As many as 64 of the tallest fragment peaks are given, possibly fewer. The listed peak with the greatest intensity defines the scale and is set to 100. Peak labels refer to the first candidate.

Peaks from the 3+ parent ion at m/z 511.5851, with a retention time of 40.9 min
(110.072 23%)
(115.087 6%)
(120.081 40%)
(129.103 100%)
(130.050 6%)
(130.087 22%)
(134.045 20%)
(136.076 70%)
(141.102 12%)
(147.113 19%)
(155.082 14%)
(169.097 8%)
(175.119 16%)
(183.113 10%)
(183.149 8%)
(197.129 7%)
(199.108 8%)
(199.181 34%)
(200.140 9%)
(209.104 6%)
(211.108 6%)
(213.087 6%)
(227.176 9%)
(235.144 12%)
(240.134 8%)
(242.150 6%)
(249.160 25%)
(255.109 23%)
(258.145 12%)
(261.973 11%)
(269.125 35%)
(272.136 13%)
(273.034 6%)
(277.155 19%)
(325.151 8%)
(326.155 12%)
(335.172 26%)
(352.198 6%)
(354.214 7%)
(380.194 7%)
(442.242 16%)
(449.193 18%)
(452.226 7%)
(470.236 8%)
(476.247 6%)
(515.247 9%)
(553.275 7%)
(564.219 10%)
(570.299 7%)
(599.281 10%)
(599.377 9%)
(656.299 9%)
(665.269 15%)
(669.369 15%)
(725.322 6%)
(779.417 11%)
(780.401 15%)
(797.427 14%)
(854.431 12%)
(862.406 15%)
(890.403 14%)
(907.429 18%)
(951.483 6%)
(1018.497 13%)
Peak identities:
134.045,y1 +D
515.247,y5
272.136,b2 +DR
470.236,b4 +PT
599.281,b5 +E
656.299,b6 +G
890.403,b8 +SF
1018.497,b9 +K
255.109,b2-NH3
452.226,b4-H2O
725.322,b7-H2O
442.242,a4
862.406,a8
120.081,F immonium
Call: DRPTEGSFKPGNID, probability 0.99
PTMs: none | Formula: C65H101N19O24 | Monoisotopic mass: 1531.7267 Da | Protein match: Chitinase-like protein 4 (Chil4, Q91Z98) | Peptide ends: one end was not made by the enzyme | Order taken from the database: D1-R2, P3-T4, S7-F8, P10-I13

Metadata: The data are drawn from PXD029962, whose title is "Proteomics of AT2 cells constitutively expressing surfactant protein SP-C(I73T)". The origin of the sample is Mus musculus. Experimental condition: strain: C57BL/6J; material: isolated lung alveolar type 2 cells; genotype: wild type (WT/CreERT). Peptides were produced with trypsin as the protease. Fragmentation by HCD; spectra measured on Q Exactive HF.